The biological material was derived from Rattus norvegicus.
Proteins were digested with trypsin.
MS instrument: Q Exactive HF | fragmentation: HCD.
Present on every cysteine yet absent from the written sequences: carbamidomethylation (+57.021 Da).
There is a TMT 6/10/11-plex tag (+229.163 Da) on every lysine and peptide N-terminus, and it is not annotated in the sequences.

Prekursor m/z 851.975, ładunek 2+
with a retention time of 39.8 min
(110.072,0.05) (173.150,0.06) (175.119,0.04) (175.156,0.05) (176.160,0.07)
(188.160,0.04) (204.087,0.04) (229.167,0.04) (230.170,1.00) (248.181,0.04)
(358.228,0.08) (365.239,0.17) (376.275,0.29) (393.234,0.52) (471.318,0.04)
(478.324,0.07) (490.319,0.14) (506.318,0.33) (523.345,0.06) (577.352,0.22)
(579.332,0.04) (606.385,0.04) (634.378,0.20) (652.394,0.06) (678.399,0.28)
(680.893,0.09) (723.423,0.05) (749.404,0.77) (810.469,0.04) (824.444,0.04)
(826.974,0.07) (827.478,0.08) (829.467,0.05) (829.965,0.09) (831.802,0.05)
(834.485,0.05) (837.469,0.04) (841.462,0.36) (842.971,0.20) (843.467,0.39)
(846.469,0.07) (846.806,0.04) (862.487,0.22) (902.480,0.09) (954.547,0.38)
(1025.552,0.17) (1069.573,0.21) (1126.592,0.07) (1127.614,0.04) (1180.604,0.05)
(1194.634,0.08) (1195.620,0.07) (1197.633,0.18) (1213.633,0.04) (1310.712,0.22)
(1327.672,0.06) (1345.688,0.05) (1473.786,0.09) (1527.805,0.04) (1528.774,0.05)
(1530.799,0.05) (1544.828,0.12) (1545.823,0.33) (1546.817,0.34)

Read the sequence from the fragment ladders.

The neutral mass is 1701.935 Da for the 2+ precursor at m/z 851.975.

The y-ion series, read from the C-terminus, with a start of 19.018 (water plus a proton):
y1 376.275: +357.257 = K(+229.16)
y2 490.319: +114.044 = N
y3 577.352: +87.033 = S
y4 678.399: +101.047 = T
y5 841.462: +163.063 = Y
y6 954.547: +113.085 = L/I
y7 1069.573: +115.026 = D
y8 1197.633: +128.060 = Q
y9 1310.712: +113.079 = L/I
Intact peptide (MH+) less the final y ion: 392.23 = Y with the terminal +229.16

The b ions, taken from the N-terminus, build up from a proton (1.007):
b1 393.234: +392.227 = Y with the terminal +229.16
b2 506.318: +113.084 = L/I
b3 634.378: +128.060 = Q
b4 749.404: +115.026 = D
b5 862.487: +113.083 = L/I
b6 1025.552: +163.065 = Y
b7 1126.592: +101.040 = T
b8 1213.633: +87.041 = S
b9 1327.672: +114.039 = N
Delta (MH+ - H2O - last b): 357.26 = K(+229.16)

The match is the peptide YLQDIYTSNK. Its calculated mass is 1701.934 Da. Note that the steps do not separate L from I.

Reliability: firm, 99%
Explained peaks: 230.170 (whole tag); 365.239 (a1); 376.275 (y1); 393.234 (b1); 478.324 (a2); 490.319 (y2); 506.318 (b2); 577.352 (y3); 606.385 (a3); 634.378 (b3); 678.399 (y4); 749.404 (b4); 824.444 (y5-NH3); 841.462 (y5); 842.971 (precursor-H2O²⁺); 843.467 (precursor-NH3²⁺); 862.487 (b5); 954.547 (y6); 1025.552 (b6); 1069.573 (y7); 1126.592 (b7); 1180.604 (y8-NH3); 1195.620 (b8-H2O); 1197.633 (y8); 1213.633 (b8); 1310.712 (y9); 1327.672 (b9)